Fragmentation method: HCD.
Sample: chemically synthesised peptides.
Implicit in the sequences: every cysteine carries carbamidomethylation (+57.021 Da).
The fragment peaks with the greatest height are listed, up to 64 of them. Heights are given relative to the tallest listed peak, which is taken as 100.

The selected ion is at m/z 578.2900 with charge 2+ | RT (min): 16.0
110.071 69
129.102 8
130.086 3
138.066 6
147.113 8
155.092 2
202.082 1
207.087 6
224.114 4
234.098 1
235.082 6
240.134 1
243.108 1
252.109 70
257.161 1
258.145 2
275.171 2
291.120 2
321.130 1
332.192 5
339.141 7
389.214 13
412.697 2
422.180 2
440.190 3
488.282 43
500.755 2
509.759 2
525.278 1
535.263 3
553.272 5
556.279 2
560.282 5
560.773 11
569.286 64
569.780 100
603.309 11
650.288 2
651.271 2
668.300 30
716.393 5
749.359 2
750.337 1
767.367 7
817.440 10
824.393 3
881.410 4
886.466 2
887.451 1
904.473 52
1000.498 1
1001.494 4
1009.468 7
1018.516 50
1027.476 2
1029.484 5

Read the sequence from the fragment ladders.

The precursor ion at m/z 578.2900 carries charge 2+, so its neutral mass is 1154.565 Da.

Reading from the C-terminal end, the y series starts at water plus a proton (19.018):
y1 147.113: +128.095 = K
y2 275.171: +128.058 = Q
y3 332.192: +57.021 = G
y4 389.214: +57.022 = G
y5 488.282: +99.068 = V
y6 603.309: +115.027 = D
y7 716.393: +113.084 = L/I
y8 817.440: +101.047 = T
y9 904.473: +87.033 = S
y10 1018.516: +114.043 = N
Final y -> MH+: 137.06 = H

b fragments, read from the N-terminus, starting with one proton (1.007):
b2 252.109: +251.102 = a gap that could be H + N
b3 339.141: +87.032 = S
b4 440.190: +101.049 = T
b5 553.272: +113.082 = L/I
b6 668.300: +115.028 = D
b7 767.367: +99.067 = V
b8 824.393: +57.026 = G
b9 881.410: +57.017 = G
b10 1009.468: +128.058 = Q
Mass difference, last b ion to MH+ minus H2O: 128.09 = K

For the matched peptide, HNSTIDVGGQK, the calculated mass is 1154.568 Da. The steps do not tell L from I, so the letters chosen there are not shown by the ladders.

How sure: 99%
Ion assignments: 569.780 is prec-NH3²⁺, 252.109 is b2, 110.071 is imm H, 569.286 is prec-H2O²⁺, 904.473 is y9, 1018.516 is y10, 488.282 is y5, 668.300 is b6, 389.214 is y4, 603.309 is y6, 817.440 is y8, 147.113 is y1, 129.102 is y1-H2O, 767.367 is b7, 339.141 is b3, 1009.468 is b10, 235.082 is b2-NH3, 716.393 is y7, 553.272 is b5, 332.192 is y3, 881.410 is b9, 1001.494 is y10-NH3, 224.114 is a2, 824.393 is b8, 440.190 is b4, 130.086 is y1-NH3, 535.263 is b5-H2O, 412.697 is b8²⁺, 275.171 is y2, 258.145 is y2-NH3, 651.271 is b6-NH3, 650.288 is b6-H2O, 509.759 is y10²⁺, 886.466 is y9-H2O, 500.755 is y10-H2O²⁺, 749.359 is b7-H2O, 422.180 is b4-H2O, 202.082 is internal NS, 257.161 is y2-H2O, 243.108 is internal GGQ, 321.130 is b3-H2O, 525.278 is a5, 1000.498 is y10-H2O, 887.451 is y9-NH3, 750.337 is b7-NH3, 234.098 is b2-H2O